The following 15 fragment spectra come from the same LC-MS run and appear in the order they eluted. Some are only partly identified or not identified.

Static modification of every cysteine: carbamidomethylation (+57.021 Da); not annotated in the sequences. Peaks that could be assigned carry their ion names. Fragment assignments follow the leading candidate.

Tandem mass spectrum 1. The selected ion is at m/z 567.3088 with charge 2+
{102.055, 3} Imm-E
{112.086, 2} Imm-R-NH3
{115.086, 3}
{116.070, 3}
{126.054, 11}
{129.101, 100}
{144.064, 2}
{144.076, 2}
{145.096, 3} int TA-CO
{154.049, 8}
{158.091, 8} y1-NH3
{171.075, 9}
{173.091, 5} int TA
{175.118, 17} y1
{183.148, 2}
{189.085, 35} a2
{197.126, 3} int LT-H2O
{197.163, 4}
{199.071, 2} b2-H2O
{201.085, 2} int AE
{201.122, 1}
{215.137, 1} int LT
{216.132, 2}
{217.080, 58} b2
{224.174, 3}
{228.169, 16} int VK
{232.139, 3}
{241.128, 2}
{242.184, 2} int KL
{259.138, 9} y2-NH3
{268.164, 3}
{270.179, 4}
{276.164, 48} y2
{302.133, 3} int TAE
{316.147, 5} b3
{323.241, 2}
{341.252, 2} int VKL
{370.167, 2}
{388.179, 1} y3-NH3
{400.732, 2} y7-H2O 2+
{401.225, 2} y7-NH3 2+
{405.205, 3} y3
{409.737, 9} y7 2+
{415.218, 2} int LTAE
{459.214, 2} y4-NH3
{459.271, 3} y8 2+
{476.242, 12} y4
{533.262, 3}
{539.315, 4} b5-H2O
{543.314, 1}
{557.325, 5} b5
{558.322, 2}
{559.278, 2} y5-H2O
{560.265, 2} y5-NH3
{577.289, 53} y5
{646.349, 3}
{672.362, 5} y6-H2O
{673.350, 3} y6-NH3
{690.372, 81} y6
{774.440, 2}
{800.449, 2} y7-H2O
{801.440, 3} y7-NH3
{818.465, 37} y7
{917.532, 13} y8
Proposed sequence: SEVKLTAETR
Confidence in the match: firm
Other candidates: none close
Modifications: none; Calculated mass: 1132.6088 Da

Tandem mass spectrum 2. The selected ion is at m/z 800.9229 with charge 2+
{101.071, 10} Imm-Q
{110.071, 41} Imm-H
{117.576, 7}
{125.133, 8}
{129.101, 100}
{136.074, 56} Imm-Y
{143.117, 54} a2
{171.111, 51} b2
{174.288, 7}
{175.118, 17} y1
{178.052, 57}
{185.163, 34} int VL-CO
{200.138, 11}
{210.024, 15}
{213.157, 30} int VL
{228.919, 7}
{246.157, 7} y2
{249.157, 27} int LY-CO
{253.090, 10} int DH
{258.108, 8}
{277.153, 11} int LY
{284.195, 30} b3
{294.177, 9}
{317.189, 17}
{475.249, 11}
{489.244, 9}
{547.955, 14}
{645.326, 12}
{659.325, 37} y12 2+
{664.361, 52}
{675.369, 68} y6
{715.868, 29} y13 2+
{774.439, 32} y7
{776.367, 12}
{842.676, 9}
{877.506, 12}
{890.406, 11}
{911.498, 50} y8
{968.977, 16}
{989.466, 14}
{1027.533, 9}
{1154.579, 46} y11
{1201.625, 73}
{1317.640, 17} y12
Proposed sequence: AVLYGADHVSLQTAR
Confidence in the match: firm
Other candidates: none close
Modifications: none; Calculated mass: 1599.8369 Da

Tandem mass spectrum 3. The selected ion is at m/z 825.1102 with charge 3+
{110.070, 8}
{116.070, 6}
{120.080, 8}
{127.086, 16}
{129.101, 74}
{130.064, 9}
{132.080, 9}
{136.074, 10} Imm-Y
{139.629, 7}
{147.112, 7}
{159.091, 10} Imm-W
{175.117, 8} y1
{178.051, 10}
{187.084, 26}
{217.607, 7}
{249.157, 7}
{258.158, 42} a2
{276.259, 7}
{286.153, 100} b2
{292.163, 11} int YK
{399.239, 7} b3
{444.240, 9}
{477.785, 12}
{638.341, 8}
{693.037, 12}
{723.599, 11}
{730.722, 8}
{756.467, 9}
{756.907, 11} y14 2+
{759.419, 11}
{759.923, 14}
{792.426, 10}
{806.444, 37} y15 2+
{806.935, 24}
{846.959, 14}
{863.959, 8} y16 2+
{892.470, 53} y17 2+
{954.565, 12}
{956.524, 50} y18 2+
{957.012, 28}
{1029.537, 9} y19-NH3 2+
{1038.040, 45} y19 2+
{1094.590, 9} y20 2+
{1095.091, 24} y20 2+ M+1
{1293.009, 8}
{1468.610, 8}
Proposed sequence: VWIYKGDVKNIAEVRAENAAAR
Confidence in the match: good
Other candidates: none close
Modifications: none; Calculated mass: 2472.3237 Da

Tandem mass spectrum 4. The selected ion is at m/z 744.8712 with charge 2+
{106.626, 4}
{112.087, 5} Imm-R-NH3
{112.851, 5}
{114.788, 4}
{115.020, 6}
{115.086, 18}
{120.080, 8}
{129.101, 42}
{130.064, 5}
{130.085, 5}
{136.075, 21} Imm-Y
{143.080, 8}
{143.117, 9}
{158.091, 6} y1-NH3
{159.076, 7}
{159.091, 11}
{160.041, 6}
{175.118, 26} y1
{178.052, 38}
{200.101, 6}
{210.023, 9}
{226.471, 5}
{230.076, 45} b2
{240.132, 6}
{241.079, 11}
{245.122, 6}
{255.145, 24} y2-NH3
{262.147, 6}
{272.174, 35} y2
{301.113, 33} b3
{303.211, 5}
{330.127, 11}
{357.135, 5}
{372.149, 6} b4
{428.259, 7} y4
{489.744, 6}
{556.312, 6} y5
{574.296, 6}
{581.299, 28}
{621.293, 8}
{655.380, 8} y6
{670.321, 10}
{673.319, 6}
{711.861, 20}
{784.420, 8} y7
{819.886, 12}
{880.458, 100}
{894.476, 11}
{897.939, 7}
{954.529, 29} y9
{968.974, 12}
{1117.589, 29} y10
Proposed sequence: DNAAYGLEVQGVPR
Confidence in the match: firm
Other candidates: none close
Modifications: none; Calculated mass: 1487.7369 Da

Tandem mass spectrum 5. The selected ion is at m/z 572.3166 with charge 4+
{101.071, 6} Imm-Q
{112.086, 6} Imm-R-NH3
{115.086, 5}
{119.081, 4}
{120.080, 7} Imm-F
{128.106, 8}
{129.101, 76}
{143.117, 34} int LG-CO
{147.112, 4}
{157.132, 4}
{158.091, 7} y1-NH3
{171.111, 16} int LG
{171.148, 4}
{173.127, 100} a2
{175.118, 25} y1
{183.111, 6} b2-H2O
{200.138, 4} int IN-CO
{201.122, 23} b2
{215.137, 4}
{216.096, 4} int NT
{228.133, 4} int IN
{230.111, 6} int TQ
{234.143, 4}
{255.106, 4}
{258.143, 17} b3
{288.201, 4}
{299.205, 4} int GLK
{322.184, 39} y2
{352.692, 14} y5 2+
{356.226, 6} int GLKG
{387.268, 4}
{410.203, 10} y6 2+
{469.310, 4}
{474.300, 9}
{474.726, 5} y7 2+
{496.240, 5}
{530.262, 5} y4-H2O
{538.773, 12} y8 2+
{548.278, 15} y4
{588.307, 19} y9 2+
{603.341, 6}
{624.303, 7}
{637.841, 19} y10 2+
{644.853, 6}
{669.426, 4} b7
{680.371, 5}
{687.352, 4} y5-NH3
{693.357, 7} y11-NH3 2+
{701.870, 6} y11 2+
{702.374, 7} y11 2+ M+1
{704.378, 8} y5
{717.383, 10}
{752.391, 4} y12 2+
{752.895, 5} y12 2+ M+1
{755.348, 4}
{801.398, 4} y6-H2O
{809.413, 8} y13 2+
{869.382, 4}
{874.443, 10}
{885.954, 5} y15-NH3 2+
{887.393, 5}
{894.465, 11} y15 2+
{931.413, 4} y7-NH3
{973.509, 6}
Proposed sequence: SLGLKGINTQVVKEDRPEFR
Confidence in the match: firm
Other candidates: none close
Modifications: none; Calculated mass: 2285.2492 Da

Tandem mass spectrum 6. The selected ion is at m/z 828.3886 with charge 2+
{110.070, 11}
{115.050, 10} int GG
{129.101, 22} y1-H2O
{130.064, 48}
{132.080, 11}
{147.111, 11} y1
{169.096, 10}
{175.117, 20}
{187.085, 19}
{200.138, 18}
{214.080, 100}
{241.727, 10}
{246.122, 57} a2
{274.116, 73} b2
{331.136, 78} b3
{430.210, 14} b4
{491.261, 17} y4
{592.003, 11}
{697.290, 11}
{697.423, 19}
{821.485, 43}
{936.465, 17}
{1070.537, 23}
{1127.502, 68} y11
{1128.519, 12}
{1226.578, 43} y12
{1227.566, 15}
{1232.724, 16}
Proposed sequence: SWGVVGNSTGGYCALK
Confidence in the match: good
Other candidates: none close
Modifications: only the fixed ones; Calculated mass: 1654.7773 Da

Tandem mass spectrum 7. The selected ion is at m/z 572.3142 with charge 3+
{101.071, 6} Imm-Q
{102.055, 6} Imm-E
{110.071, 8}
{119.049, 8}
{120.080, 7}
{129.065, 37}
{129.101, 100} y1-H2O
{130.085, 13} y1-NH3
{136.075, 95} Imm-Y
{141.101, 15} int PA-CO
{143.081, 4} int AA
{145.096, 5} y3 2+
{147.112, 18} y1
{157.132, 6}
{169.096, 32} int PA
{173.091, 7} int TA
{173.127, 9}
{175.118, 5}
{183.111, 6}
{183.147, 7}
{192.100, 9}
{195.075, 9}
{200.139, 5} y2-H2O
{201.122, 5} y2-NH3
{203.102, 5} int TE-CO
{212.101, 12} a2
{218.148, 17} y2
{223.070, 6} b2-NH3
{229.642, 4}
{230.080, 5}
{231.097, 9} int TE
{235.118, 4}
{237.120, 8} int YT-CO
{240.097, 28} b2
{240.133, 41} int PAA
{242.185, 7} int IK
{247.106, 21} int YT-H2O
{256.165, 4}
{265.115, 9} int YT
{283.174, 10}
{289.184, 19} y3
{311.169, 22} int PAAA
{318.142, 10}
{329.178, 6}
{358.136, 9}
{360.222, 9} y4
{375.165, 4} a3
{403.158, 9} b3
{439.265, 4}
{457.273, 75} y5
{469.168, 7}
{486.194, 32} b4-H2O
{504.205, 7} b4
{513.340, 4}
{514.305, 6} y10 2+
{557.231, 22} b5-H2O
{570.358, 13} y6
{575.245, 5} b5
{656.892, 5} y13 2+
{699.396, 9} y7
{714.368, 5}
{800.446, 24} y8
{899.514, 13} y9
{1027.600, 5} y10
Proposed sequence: [-17.0265]-QQYTAIKVTEIPAAAK
Confidence in the match: firm
Other candidates: none close
Modifications: cyclisation to pyroglutamate on the N-terminus; Calculated mass: 1713.9301 Da

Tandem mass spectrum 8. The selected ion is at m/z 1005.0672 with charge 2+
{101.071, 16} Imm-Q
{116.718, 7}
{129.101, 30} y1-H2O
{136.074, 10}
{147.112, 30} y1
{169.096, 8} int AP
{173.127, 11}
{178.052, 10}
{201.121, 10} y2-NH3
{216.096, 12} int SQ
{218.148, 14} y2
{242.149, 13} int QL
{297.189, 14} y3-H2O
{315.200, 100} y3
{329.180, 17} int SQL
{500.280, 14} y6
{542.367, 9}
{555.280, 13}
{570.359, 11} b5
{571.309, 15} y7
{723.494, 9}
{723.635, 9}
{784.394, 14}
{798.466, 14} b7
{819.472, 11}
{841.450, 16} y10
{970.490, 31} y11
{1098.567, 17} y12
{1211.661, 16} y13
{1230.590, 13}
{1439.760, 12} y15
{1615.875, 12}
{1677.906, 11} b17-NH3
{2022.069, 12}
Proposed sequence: KSQLIEVIKEAQAAGGAPAK
Confidence in the match: good
Other candidates: none close
Modifications: none; Calculated mass: 2008.1317 Da

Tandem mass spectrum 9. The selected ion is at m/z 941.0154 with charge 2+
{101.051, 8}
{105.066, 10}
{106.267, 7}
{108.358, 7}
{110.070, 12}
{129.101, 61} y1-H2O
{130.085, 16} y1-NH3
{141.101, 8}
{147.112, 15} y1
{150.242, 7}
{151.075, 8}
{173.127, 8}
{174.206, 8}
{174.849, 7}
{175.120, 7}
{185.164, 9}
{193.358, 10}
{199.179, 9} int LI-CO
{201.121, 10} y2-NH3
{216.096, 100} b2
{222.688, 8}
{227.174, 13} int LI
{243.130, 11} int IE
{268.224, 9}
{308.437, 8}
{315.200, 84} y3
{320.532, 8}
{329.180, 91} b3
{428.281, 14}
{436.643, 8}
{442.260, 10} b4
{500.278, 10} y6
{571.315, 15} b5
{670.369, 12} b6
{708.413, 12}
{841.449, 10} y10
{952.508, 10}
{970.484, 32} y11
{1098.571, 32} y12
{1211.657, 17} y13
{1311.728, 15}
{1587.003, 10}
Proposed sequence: SQLIEVIKEAQAAGGAPAK
Confidence in the match: good
Other candidates: none close
Modifications: none; Calculated mass: 1880.0367 Da

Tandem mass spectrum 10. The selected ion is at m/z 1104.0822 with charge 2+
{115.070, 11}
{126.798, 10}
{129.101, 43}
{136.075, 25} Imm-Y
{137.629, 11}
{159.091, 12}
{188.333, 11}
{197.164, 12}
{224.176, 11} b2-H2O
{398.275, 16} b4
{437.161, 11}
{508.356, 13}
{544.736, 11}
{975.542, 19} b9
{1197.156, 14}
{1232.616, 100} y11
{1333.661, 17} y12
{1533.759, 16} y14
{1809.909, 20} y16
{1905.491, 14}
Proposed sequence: KLGVYLEATPAEFQEGVVTR
Confidence in the match: tentative
Other candidates: none close

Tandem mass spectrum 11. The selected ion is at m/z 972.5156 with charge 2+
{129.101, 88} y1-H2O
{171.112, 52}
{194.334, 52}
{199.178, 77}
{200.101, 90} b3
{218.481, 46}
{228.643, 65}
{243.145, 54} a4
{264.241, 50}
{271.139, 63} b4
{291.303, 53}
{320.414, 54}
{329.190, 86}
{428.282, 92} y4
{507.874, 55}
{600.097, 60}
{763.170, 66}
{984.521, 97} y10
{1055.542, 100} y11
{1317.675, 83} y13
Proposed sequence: AAGALTAAYVAGFAGSHPLAK
Confidence in the match: good
Other candidates: none close
Modifications: none; Calculated mass: 1943.0265 Da

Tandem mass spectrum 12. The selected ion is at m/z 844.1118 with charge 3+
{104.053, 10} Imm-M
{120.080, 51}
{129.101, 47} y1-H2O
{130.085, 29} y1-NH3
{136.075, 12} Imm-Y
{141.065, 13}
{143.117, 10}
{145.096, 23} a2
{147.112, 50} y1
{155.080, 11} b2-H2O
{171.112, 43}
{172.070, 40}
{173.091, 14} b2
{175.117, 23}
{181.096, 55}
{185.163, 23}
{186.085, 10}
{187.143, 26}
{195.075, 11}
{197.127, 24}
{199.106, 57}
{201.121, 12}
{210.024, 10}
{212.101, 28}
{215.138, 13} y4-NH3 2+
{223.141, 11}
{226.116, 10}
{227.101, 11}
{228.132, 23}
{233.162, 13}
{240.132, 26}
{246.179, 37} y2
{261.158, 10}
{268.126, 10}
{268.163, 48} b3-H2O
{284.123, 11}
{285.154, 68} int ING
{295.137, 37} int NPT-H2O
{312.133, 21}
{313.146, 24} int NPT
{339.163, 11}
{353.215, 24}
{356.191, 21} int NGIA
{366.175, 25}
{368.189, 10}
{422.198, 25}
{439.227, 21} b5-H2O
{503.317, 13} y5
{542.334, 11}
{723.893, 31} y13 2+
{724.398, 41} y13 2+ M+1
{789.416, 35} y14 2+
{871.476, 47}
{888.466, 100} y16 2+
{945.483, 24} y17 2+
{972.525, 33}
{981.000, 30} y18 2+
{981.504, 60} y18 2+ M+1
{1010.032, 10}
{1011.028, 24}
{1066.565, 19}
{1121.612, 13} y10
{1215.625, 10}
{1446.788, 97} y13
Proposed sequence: ATINGIANPTMPEVGERYLGTVVK
Confidence in the match: good
Other candidates: none close
Modifications: none; Calculated mass: 2529.3261 Da

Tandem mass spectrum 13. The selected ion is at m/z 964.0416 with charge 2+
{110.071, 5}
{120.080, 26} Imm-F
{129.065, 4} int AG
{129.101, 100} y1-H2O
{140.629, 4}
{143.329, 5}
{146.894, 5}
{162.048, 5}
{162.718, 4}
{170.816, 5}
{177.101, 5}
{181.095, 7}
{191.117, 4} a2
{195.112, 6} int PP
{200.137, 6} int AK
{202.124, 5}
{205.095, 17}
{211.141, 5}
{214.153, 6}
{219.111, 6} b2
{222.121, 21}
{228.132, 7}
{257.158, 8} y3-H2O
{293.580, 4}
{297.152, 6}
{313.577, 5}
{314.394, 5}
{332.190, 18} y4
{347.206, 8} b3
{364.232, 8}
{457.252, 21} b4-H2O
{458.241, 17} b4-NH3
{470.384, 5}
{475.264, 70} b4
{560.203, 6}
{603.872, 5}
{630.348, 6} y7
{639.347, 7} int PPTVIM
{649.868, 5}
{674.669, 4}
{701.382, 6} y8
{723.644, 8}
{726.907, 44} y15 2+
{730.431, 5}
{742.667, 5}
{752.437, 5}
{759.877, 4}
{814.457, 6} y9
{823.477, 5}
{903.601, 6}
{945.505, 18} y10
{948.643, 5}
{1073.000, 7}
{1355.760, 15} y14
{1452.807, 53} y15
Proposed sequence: FAKQPPTVIMLAGLQGAGK
Confidence in the match: good
Other candidates: none close
Modifications: none; Calculated mass: 1926.0761 Da

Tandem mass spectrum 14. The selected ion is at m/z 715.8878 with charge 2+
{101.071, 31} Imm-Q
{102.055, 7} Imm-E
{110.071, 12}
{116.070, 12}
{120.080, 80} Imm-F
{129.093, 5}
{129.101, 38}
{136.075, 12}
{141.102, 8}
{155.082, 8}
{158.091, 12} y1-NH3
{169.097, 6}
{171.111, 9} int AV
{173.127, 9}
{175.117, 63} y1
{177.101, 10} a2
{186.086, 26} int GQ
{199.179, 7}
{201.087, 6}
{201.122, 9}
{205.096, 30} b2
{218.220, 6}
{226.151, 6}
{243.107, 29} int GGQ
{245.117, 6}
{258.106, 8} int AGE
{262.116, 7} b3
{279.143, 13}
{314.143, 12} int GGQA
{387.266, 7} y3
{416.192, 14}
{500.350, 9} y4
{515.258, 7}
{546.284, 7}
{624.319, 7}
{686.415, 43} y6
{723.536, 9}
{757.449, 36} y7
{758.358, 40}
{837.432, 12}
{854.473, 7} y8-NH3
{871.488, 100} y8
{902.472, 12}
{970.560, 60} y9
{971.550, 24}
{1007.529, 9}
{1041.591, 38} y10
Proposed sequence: FGGQAVNAGEILVR
Confidence in the match: firm
Other candidates: none close
Modifications: none; Calculated mass: 1429.7678 Da

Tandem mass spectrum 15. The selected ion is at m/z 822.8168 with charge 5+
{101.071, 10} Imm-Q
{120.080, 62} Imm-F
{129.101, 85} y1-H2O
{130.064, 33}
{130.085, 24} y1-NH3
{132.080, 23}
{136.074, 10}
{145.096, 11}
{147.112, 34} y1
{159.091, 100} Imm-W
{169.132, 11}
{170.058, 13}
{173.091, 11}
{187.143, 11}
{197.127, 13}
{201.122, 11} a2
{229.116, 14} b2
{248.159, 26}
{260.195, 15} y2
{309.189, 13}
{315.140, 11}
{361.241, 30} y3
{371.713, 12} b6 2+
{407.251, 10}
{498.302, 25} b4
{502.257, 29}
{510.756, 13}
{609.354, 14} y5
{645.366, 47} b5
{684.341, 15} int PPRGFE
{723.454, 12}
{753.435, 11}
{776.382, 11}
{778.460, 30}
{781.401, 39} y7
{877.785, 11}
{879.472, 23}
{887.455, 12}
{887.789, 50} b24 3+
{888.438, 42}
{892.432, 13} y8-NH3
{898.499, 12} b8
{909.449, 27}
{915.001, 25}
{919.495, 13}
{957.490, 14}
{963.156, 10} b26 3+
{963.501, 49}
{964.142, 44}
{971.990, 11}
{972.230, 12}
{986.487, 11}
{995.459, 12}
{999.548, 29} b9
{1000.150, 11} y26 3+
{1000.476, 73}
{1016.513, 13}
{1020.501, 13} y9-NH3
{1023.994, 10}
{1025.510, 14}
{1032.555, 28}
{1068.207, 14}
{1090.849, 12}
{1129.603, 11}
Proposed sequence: IDIRFPVGTIPPRGFEPPAREEGEPEWQQGDTFTLK
Confidence in the match: good
Other candidates: none close
Modifications: none; Calculated mass: 4109.0647 Da

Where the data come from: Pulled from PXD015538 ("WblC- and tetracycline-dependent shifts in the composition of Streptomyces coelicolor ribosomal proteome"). The sample analysed here came from Streptomyces coelicolor A3(2). Digestion protease: trypsin. MS2 spectra: HCD, acquired on Q Exactive.